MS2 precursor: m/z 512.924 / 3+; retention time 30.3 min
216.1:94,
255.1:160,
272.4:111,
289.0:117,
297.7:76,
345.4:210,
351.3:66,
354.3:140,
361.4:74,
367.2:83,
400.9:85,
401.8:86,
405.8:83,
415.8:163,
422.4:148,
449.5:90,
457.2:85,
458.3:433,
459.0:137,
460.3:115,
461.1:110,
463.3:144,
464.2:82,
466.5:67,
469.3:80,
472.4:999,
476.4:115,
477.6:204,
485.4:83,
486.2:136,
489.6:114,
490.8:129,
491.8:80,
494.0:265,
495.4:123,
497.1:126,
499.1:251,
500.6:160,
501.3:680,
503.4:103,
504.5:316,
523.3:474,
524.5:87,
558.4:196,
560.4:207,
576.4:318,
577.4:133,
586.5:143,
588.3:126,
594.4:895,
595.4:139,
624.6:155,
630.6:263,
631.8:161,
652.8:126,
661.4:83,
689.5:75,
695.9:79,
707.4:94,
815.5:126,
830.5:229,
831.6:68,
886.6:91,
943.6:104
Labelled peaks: 297.7 = y5++, 351.3 = b6++, 354.3 = y6++, 415.8 = b7++, 422.4 = y3+, 472.4 = b8++, 476.4 = y8++, 523.3 = y4+, 524.5 = y4+ M+1, 558.4 = b10++ or a5+, 576.4 = y5-H2O+, 586.5 = b5+, 594.4 = y5+, 595.4 = y5+ M+1, 661.4 = y11++, 689.5 = y6-H2O+, 695.9 = b12++, 707.4 = y6+, 830.5 = b7+, 831.6 = b7+ M+1, 943.6 = b8+
First choice: SKQLEDELATM[Oxidation]QK
Estimated probability: 0.99
PTMs: oxidation on M11; Bonds covered: 8 of 12; Protein's organism: Mus musculus; Precursor neutral mass: 1535.750 Da; Order not fixed by the main ion series: S1-K2, Q3-E5, M11-Q12

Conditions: The specimen is from Mus musculus. Recorded for this sample: strain: C57BL/6J; material: soleus muscle; treatment: hindlimb unloading. The peptides result from digestion with trypsin. What were the spectra measured on? LTQ Orbitrap Elite. The fragment scans are low resolution (about ±0.5 m/z).